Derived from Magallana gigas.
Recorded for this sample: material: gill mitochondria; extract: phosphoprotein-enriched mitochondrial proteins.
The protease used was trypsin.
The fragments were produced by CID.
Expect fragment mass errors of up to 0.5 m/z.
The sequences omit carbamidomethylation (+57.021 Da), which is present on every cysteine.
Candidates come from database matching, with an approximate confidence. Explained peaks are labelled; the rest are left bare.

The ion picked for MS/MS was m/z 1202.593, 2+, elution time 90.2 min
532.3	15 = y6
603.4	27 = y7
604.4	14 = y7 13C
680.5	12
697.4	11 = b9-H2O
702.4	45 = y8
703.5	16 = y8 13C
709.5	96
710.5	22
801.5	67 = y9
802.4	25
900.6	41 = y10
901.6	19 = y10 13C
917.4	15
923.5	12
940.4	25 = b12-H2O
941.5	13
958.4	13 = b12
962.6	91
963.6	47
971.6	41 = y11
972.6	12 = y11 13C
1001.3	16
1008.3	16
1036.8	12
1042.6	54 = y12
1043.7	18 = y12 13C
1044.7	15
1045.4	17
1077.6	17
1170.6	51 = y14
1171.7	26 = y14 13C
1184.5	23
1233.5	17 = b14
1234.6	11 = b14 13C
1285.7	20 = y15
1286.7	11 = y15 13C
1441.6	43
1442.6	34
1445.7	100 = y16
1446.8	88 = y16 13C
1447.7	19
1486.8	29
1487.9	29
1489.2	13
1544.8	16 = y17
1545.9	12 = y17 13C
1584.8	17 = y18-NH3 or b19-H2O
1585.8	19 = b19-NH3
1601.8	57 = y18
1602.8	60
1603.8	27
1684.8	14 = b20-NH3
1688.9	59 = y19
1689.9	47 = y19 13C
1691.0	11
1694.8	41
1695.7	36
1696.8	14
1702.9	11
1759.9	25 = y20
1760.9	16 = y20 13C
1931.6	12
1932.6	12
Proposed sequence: GGTVSAGNASGVCDGAAAVVVASGAAVK selected as M+1 - 25%; else GGTVSAGN[+0.9840]ASGVCDGAAAVVVASGAAVK - 5%
A deamidated peptide is hard to tell from a heavier isotope of the unmodified one.